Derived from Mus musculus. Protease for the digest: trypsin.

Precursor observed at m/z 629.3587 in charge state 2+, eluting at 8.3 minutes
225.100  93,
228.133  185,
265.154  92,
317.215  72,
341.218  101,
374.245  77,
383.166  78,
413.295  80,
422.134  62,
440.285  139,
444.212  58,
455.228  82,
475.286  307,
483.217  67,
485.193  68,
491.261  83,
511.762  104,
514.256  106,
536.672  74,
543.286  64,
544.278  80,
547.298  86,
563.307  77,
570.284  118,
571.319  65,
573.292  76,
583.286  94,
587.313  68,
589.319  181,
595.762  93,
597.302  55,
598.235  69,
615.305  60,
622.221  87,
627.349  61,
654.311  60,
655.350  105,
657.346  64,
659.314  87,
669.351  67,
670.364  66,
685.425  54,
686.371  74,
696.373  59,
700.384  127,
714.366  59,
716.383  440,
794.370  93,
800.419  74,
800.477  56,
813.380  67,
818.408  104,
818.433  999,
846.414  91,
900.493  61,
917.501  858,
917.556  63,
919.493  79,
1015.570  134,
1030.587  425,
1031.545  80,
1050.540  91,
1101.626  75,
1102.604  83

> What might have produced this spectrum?
(cam)-VAIVTGANTGIGK
Posterior probability: 85%
Alternatives: none of these (confidence 15%)

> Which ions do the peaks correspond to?
b2 at 228.133, y3 at 317.215, b3 at 341.218, y4 at 374.245, b4 at 440.285, y5 at 475.286, y6-18 at 571.319, y6 at 589.319, y9-18 at 800.419, y9 at 818.433, y10 at 917.501, y11 at 1030.587, y12 at 1101.626

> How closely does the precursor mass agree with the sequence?
Against the calculated m/z of 629.3617, the error is -4.8 ppm.